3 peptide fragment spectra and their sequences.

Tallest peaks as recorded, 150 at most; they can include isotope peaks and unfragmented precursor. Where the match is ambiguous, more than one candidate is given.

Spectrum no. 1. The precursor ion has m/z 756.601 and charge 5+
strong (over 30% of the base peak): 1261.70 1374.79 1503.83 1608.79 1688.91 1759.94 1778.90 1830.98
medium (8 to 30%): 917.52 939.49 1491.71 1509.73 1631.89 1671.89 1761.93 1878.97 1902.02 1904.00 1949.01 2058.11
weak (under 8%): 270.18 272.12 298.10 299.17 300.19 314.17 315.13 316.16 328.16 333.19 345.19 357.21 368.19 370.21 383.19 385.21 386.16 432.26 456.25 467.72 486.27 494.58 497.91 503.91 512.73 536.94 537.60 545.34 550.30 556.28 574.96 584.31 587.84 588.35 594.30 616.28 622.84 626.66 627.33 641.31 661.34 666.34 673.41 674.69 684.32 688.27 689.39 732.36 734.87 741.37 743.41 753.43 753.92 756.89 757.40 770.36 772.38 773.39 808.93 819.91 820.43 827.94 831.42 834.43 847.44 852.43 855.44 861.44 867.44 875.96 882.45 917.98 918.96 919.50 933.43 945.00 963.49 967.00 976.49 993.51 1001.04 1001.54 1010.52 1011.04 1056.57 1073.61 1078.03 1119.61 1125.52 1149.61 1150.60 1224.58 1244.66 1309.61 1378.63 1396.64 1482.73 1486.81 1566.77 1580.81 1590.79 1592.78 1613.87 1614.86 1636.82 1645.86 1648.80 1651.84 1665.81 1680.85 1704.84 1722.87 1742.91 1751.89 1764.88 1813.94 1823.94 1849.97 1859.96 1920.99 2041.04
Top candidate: AALEAC(cam)HKGWGQSIVIGVAAAGQEISTRPFQLVTGR
Confidence: very high, 99%
Elemental formula: C166H268N50O49S
Theoretical neutral mass: 3777.9737 Da
Share of listed intensity explained: 78%
Cleavages seen: 23 of 35
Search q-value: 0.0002
Observed mass: 3777.969 Da
Order not fixed by the main ion series: A1-E4, H7-Q12, P29-Q31, T34-R36
Fragment ions: [(270.18, "int. VIG"), (299.17, "int. GVAA"), (300.19, "int. SIV"), (314.17, "int. ALE"), (315.13, "int. GQE"), (316.16, "y3-NH3+"), (328.16, "int. AAGQ"), (333.19, "y3+"), (345.19, "int. STR"), (357.21, "a4+"), (385.21, "b4+"), (386.16, "int. AGQE"), (432.26, "y4+"), (456.25, "b5+"), (486.27, "int. PFQL"), (503.91, "b14+++"), (536.94, "b15+++"), (545.34, "y5+"), (587.84, "y10++"), (616.28, "b6+"), (622.84, "y11-NH3++"), (626.66, "b18+++"), (743.41, "y13-H2O++"), (852.43, "b16-H2O++"), (861.44, "b16++"), (917.52, "y8+"), (939.49, "b18++"), (1001.04, "y19++"), (1001.54, "y19++ isotope"), (1010.52, "b20++"), (1073.61, "y9+"), (1149.61, "b33+++"), (1244.66, "y11-NH3+"), (1261.70, "y11+"), (1309.61, "b12+"), (1374.79, "y12+"), (1378.63, "b13-H2O+"), (1396.64, "b13+"), (1486.81, "y13-NH3+"), (1491.71, "b14-H2O+"), (1503.83, "y13+"), (1509.73, "b14+"), (1580.81, "a15+"), (1590.79, "b15-H2O+"), (1608.79, "b15+"), (1613.87, "y14-H2O+"), (1631.89, "y14+"), (1671.89, "y15-NH3+"), (1688.91, "y15+"), (1704.84, "b16-NH3+"), (1742.91, "y16-NH3+"), (1759.94, "y16+"), (1778.90, "b17+"), (1830.98, "y17+"), (1859.96, "b18-H2O+"), (1902.02, "y18+"), (1949.01, "b19+"), (2058.11, "y20+")]

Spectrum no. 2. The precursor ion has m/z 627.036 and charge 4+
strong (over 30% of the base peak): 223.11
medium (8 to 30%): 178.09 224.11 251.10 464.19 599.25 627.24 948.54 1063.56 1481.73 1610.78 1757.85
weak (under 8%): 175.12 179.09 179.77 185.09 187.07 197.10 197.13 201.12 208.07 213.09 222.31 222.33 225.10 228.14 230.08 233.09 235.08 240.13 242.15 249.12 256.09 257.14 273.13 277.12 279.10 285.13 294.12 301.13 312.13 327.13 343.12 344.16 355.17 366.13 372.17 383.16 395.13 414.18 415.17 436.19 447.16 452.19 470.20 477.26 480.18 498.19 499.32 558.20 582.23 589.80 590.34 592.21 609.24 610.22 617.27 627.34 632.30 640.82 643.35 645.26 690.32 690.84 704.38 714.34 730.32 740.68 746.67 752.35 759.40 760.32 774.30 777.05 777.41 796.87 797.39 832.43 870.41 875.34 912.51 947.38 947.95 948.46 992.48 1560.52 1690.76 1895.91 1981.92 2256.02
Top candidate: SYDASSHFETTTDDVQNIYRR
Confidence: very high, 99%
Elemental formula: C106H157N31O40
Theoretical neutral mass: 2504.1204 Da
Share of listed intensity explained: 64%
Cleavages seen: 13 of 20
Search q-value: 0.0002
Observed mass: 2504.115 Da
Order not fixed by the main ion series: S1-Y2, V15-R20
Fragment ions: [(175.12, "y1+"), (187.07, "int. DA"), (197.10, "int. SH-CO"), (223.11, "a2+"), (224.11, "a2+ isotope"), (225.10, "int. SH"), (228.14, "int. VQ"), (233.09, "b2-H2O+"), (249.12, "int. FE-CO"), (251.10, "b2+"), (257.14, "int. HF-CO"), (277.12, "int. FE"), (279.10, "int. YD"), (285.13, "int. HF"), (294.12, "int. SSH-H2O"), (312.13, "int. SSH"), (366.13, "b3+"), (372.17, "int. SHF"), (383.16, "int. ASSH"), (414.18, "int. HFE"), (477.26, "y3-NH3+"), (589.80, "y9++"), (590.34, "y4-NH3+"), (632.30, "y15+++"), (690.32, "y17+++"), (690.84, "y11++"), (704.38, "y5-NH3+"), (752.35, "y19+++"), (797.39, "y13-NH3++"), (832.43, "y6-NH3+"), (870.41, "y14-H2O++"), (947.95, "y15++"), (948.46, "y15++ isotope"), (948.54, "y7+"), (1063.56, "y8+"), (1481.73, "y12+"), (1610.78, "y13+"), (1757.85, "y14+"), (1981.92, "y16+")]

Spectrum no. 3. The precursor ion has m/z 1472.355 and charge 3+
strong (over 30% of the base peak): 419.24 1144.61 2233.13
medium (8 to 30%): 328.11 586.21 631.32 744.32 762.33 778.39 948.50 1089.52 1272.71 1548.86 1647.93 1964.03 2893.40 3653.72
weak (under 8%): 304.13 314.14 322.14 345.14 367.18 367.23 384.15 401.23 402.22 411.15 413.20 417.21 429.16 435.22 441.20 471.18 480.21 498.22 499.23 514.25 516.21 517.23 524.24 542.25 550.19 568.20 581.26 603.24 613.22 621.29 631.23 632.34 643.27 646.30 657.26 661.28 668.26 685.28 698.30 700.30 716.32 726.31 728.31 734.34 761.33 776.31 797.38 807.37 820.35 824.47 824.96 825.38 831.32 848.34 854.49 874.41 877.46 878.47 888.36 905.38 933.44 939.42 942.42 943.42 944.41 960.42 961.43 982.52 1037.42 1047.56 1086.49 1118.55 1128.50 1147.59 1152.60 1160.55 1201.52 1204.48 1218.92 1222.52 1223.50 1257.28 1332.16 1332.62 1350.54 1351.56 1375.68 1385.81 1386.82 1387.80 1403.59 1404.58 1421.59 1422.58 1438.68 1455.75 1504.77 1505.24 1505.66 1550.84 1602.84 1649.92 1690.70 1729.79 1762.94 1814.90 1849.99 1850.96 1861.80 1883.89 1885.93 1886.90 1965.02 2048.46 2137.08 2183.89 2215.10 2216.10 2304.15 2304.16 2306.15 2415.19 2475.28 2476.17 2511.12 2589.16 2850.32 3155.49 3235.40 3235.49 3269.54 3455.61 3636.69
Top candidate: GYTPDDLPTWNFDGSSTEQAPGDNSDVYLKPVAVFPDPFR
Confidence: very high, 99%
Elemental formula: C200H284N48O66
Theoretical neutral mass: 4414.0342 Da
Share of listed intensity explained: 74%
Cleavages seen: 22 of 39
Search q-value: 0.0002
Observed mass: 4414.043 Da
Order not fixed by the main ion series: G1-T3, P4-L7, P8-T9, F12-D13, G14-Q19, P21-D23, P36-D37, P38-R40
Fragment ions: [(304.13, "b3-H2O+"), (314.14, "int. TPD"), (322.14, "b3+"), (328.11, "int. PDD"), (367.23, "int. PVAV"), (384.15, "int. PGDN"), (401.23, "y3-H2O+"), (402.22, "y3-NH3+"), (419.24, "y3+"), (429.16, "int. TPDD"), (441.20, "int. PDDL"), (471.18, "int. PGDNS"), (499.23, "int. PTWN"), (516.21, "b5-H2O+"), (586.21, "int. PGDNSD"), (631.23, "b6-H2O+"), (631.32, "y5+"), (646.30, "int. PTWNF"), (734.34, "a7+"), (744.32, "b7-H2O+"), (761.33, "int. PTWNFD"), (762.33, "b7+"), (778.39, "y6+"), (824.47, "y14++"), (877.46, "y7+"), (942.42, "b9-H2O+"), (948.50, "y8+"), (960.42, "b9+"), (982.52, "y17++"), (1047.56, "y9+"), (1128.50, "b10-H2O+"), (1144.61, "y10+"), (1272.71, "y11+"), (1385.81, "y12+"), (1438.68, "y27-NH3++"), (1548.86, "y13+"), (1647.93, "y14+"), (1762.94, "y15+"), (1849.99, "y16+"), (1964.03, "y17+"), (1965.02, "y17+ isotope"), (2233.13, "y20+"), (2304.16, "y21+"), (2415.19, "y22-NH3+"), (2893.40, "y27+"), (3155.49, "y29+"), (3269.54, "y30+"), (3455.61, "y31+"), (3636.69, "y33-NH3+"), (3653.72, "y33+")]

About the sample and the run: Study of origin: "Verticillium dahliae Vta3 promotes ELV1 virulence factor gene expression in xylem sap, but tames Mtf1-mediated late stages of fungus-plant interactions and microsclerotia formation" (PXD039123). organism=Verticillium dahliae JR2. The study examines how the transcription factor Vta3 of the tomato wilt fungus Verticillium dahliae controls virulence genes and the regulator Mtf1. For proteomics, GFP-Trap pull-downs from the wild type, a free-GFP strain and a Vta3-GFP strain tested whether Mtf1 co-purifies with Vta3. Sample details: strain: JR2; material: mycelium; medium: potato dextrose medium; time: 5 days growth; extract: GFP-Trap pull-down eluate. The protein sample was treated with trypsin for digestion. Note that the instrument was Q Exactive HF. Fragments with a clear isotope pattern were recalculated as singly charged ions.